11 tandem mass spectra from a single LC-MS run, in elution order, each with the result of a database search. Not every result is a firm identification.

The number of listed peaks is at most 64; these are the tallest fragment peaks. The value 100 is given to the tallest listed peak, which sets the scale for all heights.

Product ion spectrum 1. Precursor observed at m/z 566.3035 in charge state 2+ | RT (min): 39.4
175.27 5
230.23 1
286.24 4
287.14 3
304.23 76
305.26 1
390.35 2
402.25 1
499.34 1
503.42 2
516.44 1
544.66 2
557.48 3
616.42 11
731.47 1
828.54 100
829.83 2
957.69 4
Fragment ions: y1 at 175.27, y2-H2O at 286.24, y2 at 304.23, b1 at 390.35, y3-NH3 at 402.25, y4-NH3 at 499.34, b2 at 503.42, precursor-H2O^2+ at 557.48, b3 at 616.42, b5 at 828.54, b6 at 957.69
Rank 1: [TMT6plex]-C[Carbamidomethyl]IIPN[Deamidated]ER
Match confidence: 99%
Other candidates: none
Modified residues: a TMT 6/10/11-plex tag on the N-terminus, carbamidomethylation on C1 and deamidation on N5; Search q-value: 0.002; Protein: Myosin-6 (Myh6, Q02566); Protein positions: 674-680

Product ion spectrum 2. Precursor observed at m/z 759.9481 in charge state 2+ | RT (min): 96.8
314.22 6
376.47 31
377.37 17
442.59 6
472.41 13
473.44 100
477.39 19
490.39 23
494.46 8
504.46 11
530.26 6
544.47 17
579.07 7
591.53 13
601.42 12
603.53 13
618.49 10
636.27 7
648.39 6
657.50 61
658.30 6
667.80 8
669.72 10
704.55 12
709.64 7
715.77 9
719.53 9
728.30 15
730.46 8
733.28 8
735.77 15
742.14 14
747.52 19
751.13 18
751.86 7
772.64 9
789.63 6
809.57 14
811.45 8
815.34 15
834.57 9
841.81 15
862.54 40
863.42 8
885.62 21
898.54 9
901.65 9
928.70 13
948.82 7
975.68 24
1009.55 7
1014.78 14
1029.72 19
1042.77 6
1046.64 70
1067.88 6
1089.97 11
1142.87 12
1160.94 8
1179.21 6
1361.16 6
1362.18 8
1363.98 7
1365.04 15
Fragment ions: y1 at 376.47, b1 at 377.37, b2-H2O at 472.41, y2 at 473.44, b2 at 490.39, y3 at 544.47, b3-NH3 at 601.42, b3 at 618.49, y4 at 657.50, y4 M+1 at 658.30, a4 at 719.53, b4-NH3 at 730.46, b4 at 747.52, precursor-H2O^2+ at 751.13, y5 at 772.64, a5 at 834.57, b5 at 862.54, b5 M+1 at 863.42, y6 at 901.65, b6 at 975.68, y7 at 1029.72, b7 at 1046.64, y8 at 1142.87
Rank 1: [TMT6plex]-FLQEN[Deamidated]LAPK[TMT6plex]
Match confidence: 99%
Other candidates: none
Modified residues: a TMT 6/10/11-plex tag on the N-terminus, deamidation on N5 and a TMT 6/10/11-plex tag on K9; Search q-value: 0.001; Protein: Isovaleryl-CoA dehydrogenase, mitochondrial (Ivd, Q9JHI5); Protein positions: 57-65

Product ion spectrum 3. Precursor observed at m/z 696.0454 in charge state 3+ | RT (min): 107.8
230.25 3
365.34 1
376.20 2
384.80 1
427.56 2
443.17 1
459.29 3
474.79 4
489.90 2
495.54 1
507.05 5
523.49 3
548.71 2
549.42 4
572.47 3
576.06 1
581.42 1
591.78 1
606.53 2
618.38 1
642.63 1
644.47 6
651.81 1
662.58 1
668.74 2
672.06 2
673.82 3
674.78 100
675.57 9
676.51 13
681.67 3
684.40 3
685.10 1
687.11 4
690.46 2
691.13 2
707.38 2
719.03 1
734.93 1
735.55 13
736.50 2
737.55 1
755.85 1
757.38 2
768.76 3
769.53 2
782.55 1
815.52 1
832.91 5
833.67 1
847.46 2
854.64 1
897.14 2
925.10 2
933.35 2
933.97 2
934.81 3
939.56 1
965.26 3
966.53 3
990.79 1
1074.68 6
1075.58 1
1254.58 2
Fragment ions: nothing assigned
Rank 1: no peptide assigned

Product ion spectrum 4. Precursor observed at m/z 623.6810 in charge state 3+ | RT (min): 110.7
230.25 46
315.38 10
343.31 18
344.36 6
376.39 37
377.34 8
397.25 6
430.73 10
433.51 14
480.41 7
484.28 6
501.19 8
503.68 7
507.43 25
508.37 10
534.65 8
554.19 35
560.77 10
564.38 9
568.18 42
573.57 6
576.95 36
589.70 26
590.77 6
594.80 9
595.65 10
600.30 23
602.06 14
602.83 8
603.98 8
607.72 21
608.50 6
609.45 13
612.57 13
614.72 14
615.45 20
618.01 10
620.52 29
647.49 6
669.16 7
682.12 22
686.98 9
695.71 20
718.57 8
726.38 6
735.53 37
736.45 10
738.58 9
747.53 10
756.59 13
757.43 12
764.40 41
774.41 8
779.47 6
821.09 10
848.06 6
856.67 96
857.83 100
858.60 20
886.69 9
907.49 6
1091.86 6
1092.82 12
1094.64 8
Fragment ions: a1 at 315.38, b1 at 343.31, y1 at 376.39, y1 M+1 at 377.34, b2 at 480.41, y2 at 507.43, y2 M+1 at 508.37, b7^2+ at 568.18, a3 at 615.45, precursor-H2O^3+ at 618.01, y3 at 620.52, b9^2+ at 682.12, y9^2+ at 695.71, y4-NH3 at 718.57, y4 at 735.53, y4 M+1 at 736.45, b4-H2O or b10-H2O^2+ at 738.58, b10^2+ at 747.53, b4 at 756.59, y5 at 886.69
Rank 1: [TMT6plex]-IHYLLNEDIMK[TMT6plex] plus a sodium ion in place of a proton (+21.982 Da), site not determined
Match confidence: 90%
Other candidates: none
Protein: Pregnancy zone protein (Pzp, Q61838); Protein positions: 477-487

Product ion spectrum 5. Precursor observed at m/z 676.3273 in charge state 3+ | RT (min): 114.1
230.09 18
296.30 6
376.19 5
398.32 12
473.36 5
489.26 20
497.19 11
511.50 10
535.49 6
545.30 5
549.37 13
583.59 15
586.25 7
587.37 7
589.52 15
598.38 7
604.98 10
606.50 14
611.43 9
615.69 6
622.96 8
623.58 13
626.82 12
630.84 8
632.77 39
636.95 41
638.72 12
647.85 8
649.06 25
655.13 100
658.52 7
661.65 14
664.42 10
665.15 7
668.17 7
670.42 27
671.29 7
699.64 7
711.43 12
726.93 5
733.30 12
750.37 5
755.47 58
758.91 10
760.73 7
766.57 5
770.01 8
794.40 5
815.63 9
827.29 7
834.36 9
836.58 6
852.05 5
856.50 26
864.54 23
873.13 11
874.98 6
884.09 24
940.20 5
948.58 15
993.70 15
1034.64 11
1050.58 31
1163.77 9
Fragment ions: y3 at 398.32, b8^2+ at 489.26, y8^2+ at 497.19, y4 at 511.50, b3 at 535.49, b4 at 606.50, b11^2+ at 636.95, y5 at 658.52, y12^2+ at 668.17, precursor-H2O^3+ at 670.42, y13^2+ at 711.43, y6 at 755.47, b13^2+ at 758.91, b14^2+ at 815.63, y7 at 856.50, b7 at 864.54, b15^2+ at 884.09, b16^2+ at 948.58, y8 at 993.70, b9 at 1034.64, y9 at 1050.58, y10 at 1163.77
Rank 1: [TMT6plex]-SM[Oxidation]AASGNLGHTPFLDEL plus a sodium ion in place of a proton (+21.982 Da), site not determined
Match confidence: 90%
Other candidates: none
Protein: Cytochrome b-c1 complex subunit 2, mitochondrial (Uqcrc2, Q9DB77); Protein positions: 437-453

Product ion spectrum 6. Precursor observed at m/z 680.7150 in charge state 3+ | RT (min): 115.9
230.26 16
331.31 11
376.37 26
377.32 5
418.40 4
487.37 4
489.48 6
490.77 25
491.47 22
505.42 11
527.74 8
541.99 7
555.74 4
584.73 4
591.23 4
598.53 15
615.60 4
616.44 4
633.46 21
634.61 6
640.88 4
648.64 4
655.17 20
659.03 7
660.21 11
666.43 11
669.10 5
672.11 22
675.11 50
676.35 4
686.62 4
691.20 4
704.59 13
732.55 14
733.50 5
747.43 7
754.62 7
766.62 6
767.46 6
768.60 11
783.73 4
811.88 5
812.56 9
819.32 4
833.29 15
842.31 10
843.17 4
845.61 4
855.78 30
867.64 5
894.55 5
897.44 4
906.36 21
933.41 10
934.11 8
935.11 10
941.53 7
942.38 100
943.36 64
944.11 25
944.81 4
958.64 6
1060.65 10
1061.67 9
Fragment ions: b1 at 331.31, y1 at 376.37, y1 M+1 at 377.32, b2 at 418.40, y2-H2O at 487.37, y2 at 505.42, b9^2+ at 541.99, b10^2+ at 598.53, y3-NH3 at 616.44, y3 at 633.46, y3 M+1 at 634.61, b11^2+ at 655.17, precursor-H2O^3+ at 675.11, y10^2+ at 691.20, b12^2+ at 704.59, y4 at 732.55, y4 M+1 at 733.50, b6 at 747.43, b13^2+ at 768.60, y12^2+ at 783.73, b14^2+ at 833.29, y5 at 845.61, y14^2+ at 855.78, y6 at 958.64
Rank 1: [TMT6plex]-TSGGQSLAELIVQEK[TMT6plex], carrying a sodium ion in place of a proton (+21.982 Da) at an undetermined site
Match confidence: 90%
Other candidates: none
Protein: Myosin-binding protein C, cardiac-type (Mybpc3, O70468); Protein positions: 525-539

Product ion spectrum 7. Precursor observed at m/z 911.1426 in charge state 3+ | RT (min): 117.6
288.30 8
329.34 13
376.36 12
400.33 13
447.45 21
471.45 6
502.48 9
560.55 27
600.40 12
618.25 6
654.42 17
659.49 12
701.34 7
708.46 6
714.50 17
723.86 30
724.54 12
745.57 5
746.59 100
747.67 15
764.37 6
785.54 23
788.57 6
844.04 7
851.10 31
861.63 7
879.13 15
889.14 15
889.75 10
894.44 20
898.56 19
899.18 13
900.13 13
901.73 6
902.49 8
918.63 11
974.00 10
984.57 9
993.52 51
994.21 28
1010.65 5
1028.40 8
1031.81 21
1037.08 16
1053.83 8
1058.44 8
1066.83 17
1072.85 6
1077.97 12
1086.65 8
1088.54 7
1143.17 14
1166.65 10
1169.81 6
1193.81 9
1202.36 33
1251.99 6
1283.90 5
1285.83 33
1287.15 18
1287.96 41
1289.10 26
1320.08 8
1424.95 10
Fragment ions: b1 at 329.34, y1 at 376.36, b2 at 400.33, y2 at 447.45, b3 at 471.45, y3 at 560.55, b4 at 600.40, y4 at 659.49, b5 at 714.50, y11^2+ at 723.86, y5 at 746.59, y5 M+1 at 747.67, b6 at 785.54, b14^2+ at 851.10, y6 at 861.63, y14^2+ at 889.14, b7 at 898.56, y7-NH3 at 901.73, y7 at 918.63, y16^2+ at 974.00, b17-H2O^2+ at 984.57, b17^2+ at 993.52, y8 at 1031.81, b18^2+ at 1037.08, y18^2+ at 1066.83, b19^2+ at 1086.65, b20^2+ at 1143.17, y20^2+ at 1166.65, b21-H2O^2+ at 1169.81, y21^2+ at 1202.36, y10 at 1283.90, b11 at 1285.83
Rank 1: [TMT6plex]-VAAENAIGQSDYTEIGDSVLAK[TMT6plex] with a sodium ion in place of a proton (+21.982 Da); the site is not settled
Match confidence: 90%
Other candidates: none
Protein: Titin (Ttn, A2ASS6); Protein positions: 15946-15967

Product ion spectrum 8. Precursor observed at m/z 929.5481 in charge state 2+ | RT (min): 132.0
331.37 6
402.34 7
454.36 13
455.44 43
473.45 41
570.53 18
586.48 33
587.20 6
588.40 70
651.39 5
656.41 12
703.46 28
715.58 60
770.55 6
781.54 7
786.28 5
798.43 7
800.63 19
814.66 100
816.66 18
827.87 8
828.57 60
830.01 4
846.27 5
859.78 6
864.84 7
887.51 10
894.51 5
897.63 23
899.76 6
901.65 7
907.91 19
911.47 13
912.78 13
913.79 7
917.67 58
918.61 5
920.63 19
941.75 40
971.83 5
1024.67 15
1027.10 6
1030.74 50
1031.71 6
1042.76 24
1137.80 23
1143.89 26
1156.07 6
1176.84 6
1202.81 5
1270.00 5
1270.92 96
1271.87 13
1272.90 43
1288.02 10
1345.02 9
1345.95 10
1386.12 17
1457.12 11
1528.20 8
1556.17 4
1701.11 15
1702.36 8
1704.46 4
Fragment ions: b1 at 331.37, b2 at 402.34, b3-H2O at 455.44, b3 at 473.45, y3-H2O at 570.53, b4 at 586.48, y3 at 588.40, y4 at 703.46, b5 at 715.58, a6 at 800.63, b11^2+ at 814.66, y5 at 816.66, b6 at 828.57, y6-H2O at 899.76, y6 at 917.67, y6 M+1 at 918.61, precursor-H2O^2+ at 920.63, b7 at 941.75, b8-H2O at 1024.67, y7 at 1030.74, y7 M+1 at 1031.71, b8 at 1042.76, b9-H2O at 1137.80, y8 at 1143.89, b10 at 1270.92, b10 M+1 at 1271.87, y9 at 1272.90, y10 at 1386.12, y11 at 1457.12
Rank 1: [TMT6plex]-TAAIEIITLDK[TMT6plex]PD
Match confidence: 99%
Other candidates: none
Modified residues: a TMT 6/10/11-plex tag on the N-terminus and a TMT 6/10/11-plex tag on K11; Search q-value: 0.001

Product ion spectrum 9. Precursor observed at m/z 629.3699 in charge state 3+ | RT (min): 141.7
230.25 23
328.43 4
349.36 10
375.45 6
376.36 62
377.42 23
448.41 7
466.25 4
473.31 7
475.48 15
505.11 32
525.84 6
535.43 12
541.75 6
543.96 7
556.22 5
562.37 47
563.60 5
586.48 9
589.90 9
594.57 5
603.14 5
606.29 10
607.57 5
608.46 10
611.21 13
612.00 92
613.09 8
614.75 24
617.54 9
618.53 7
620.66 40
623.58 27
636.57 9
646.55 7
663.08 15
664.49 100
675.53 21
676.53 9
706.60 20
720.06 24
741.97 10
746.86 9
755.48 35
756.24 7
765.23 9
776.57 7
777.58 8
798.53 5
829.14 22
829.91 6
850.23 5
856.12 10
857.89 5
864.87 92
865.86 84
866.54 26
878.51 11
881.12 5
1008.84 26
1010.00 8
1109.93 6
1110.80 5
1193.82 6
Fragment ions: nothing assigned
Rank 1: unassigned

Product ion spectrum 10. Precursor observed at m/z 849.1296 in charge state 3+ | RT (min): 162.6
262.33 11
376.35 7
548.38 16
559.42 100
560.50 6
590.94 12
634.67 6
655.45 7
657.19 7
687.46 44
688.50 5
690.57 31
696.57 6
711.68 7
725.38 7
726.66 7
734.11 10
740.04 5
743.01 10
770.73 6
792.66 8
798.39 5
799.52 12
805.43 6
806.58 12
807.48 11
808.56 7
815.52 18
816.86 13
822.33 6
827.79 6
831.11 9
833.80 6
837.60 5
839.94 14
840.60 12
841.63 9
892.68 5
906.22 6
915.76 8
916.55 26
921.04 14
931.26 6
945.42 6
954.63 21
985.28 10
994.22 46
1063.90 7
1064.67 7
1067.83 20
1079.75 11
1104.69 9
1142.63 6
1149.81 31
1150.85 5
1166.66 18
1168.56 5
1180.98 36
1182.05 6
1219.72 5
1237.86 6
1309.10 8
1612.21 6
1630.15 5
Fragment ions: y2 at 262.33, y5 at 559.42, y5 M+1 at 560.50, b10^2+ at 590.94, y6 at 687.46, y6 M+1 at 688.50, b12^2+ at 690.57, b13^2+ at 734.11, y13^2+ at 740.04, y7-NH3 at 798.39, b14-H2O^2+ at 806.58, y7 at 815.52, y8 at 916.55, b16-H2O^2+ at 921.04, b8 at 954.63, b17-H2O^2+ at 985.28, b17^2+ at 994.22, b9 at 1067.83, y9 at 1079.75, y10 at 1166.66, b10 at 1180.98, b10 M+1 at 1182.05, y11-H2O at 1219.72, b11 at 1309.10, b14 at 1630.15
Rank 1: [TMT6plex]-ALAGIDALLIQASYTQQPAESR
Match confidence: 99%
Other candidates: none
Modified residues: a TMT 6/10/11-plex tag on the N-terminus; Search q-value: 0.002; Protein: Basement membrane-specific heparan sulfate proteoglycan core protein (Hspg2, Q05793); Protein positions: 1080-1101

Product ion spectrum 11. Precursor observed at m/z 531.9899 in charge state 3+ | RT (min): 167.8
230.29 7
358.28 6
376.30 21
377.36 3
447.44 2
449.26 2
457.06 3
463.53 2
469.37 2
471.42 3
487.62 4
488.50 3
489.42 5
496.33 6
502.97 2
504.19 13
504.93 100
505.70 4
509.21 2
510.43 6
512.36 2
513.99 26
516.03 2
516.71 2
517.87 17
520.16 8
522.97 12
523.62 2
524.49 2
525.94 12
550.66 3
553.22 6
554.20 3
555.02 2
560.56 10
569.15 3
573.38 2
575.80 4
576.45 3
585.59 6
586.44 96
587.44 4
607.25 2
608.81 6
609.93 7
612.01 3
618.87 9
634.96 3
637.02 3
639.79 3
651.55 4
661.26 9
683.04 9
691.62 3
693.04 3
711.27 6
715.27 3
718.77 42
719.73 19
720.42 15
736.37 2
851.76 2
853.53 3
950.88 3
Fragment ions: y1 at 376.30, y1 M+1 at 377.36, y6^2+ at 469.37, y2 at 489.42, y7^2+ at 504.93, b7^2+ at 517.87, precursor-H2O^3+ at 525.94, y3 at 560.56, b3 at 586.44, b3 M+1 at 587.44, y9^2+ at 618.87
Rank 1: [TMT6plex]-QLDALLEALK[TMT6plex] with a sodium ion in place of a proton (+21.982 Da) (unlocalised)
Match confidence: 90%
Other candidates: none
Protein: Laminin subunit beta-2 (Lamb2, Q61292); Protein positions: 1663-1672

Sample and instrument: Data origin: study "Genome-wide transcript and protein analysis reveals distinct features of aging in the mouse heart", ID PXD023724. Species of origin: Mus musculus. Sample conditions: strain: Diversity Outbred; material: heart; mixed in run: 10 mice of ages 6, 12 and 18 months, both sexes. The proteins underwent trypsin digestion. Spectra from Orbitrap Fusion, fragmentation method CID. Fragment m/z values are accurate only to about 0.5.